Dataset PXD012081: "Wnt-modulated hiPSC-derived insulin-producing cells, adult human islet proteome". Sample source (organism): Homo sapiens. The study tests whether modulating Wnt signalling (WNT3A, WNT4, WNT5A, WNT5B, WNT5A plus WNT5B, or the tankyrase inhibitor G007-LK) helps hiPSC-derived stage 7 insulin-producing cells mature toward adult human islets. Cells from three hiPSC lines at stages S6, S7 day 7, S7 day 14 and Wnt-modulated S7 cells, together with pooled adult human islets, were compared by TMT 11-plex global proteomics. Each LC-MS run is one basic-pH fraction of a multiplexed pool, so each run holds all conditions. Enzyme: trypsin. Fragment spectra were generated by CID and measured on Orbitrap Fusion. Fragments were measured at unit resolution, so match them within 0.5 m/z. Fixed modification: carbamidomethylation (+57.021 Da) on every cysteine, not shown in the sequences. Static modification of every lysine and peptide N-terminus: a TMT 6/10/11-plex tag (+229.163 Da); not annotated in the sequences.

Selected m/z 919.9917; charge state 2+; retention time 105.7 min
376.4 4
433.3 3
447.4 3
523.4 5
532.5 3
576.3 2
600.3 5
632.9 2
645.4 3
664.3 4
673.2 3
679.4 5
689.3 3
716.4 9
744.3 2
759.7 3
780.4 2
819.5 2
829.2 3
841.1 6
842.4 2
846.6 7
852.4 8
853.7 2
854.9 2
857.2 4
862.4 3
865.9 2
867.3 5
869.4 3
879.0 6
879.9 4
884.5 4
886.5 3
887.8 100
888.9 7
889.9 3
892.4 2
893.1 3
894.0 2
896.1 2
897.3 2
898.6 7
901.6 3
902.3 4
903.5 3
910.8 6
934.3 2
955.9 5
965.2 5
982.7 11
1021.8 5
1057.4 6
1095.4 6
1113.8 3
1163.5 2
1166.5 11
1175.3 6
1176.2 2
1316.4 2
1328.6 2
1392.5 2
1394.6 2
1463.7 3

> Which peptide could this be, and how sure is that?
AM[Oxidation]TDLQNMLEAK, probable, 90% / AMTDLQNM[Oxidation]LEAK, outside chance, 10%

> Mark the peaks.
376.4 [y1] | 664.3 [b4] | 1463.7 [b11] | 689.3 [y4] | 447.4 [y2] | 576.3 [y3]

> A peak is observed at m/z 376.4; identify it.
The peak at m/z 376.4 is y1: the last residue (K), charge 1+.